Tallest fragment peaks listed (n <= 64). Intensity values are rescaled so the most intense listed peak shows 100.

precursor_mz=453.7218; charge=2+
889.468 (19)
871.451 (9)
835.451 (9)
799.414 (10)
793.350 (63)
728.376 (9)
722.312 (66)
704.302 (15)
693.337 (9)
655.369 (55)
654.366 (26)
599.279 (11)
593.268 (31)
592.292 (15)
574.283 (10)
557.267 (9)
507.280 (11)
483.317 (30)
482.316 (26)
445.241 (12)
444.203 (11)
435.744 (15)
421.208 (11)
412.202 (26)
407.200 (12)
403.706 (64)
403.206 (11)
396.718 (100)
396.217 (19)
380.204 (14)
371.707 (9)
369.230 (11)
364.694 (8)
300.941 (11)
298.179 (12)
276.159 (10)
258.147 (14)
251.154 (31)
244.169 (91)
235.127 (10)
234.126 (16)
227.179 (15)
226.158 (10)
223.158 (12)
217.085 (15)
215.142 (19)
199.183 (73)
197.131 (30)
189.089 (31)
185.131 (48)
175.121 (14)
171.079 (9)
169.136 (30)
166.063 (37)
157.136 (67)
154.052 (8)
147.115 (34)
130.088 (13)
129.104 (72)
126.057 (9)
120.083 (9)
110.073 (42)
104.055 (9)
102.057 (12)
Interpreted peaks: 147.115 -> y1; 276.159 -> y2; 407.200 -> y3; 593.268 -> y5; 722.312 -> y6; 793.350 -> y7; 185.131 -> b2; 129.104 -> y1-H2O; 130.088 -> y1-NH3; 258.147 -> y2-H2O; 704.302 -> y6-H2O; 157.136 -> a2; 102.057 -> imm. E; 104.055 -> imm. M
Suggested sequence: LAEGEMEK - 99%
Modified residues: none
Chemical formula: C37H63N9O15S
Theoretical neutral mass: 905.4164 Da
Mass error: +13.9 ppm
Intensity explained: 30%
Source protein: Riboflavin biosynthesis protein (ribF, A0AAW9JS48)
Neutral mass: 905.429 Da
Order not fixed by the main ion series: G4-E5

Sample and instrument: Experimental condition: material: bacterial cells; medium: meat simulation medium; time: exponential growth phase. The proteins underwent trypsin digestion. Spectra from Q Exactive HF-X, fragmentation method HCD.